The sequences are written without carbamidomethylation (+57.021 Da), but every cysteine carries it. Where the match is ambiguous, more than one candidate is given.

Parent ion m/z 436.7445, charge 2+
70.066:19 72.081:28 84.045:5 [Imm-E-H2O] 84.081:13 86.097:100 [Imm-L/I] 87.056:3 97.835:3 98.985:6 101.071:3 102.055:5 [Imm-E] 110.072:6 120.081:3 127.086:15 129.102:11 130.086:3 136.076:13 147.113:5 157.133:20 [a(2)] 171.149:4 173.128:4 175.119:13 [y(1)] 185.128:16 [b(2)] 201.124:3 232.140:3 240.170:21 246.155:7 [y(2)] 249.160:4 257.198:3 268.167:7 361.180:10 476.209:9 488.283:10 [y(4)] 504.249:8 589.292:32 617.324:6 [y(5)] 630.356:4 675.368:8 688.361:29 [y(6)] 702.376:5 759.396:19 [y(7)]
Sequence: LAAELEAR [confident]
Explained intensity: 48% | Cleavages seen: 6 of 7 | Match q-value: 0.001 | Order not fixed by the main ion series: L5-E6

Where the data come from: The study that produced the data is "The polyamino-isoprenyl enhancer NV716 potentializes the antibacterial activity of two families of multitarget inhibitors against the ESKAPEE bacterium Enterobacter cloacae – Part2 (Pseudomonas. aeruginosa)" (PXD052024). Source species: Pseudomonas aeruginosa BWHPSA046. Experimental condition: strain: PAO1; material: total cell lysate; extract: streptavidin enrichment of desthiobiotin-clicked proteins. Cleaved with trypsin. Tandem mass spectra were obtained on Q Exactive Plus. Fragment m/z values are singly charged equivalents where a charge could be assigned, and as recorded otherwise.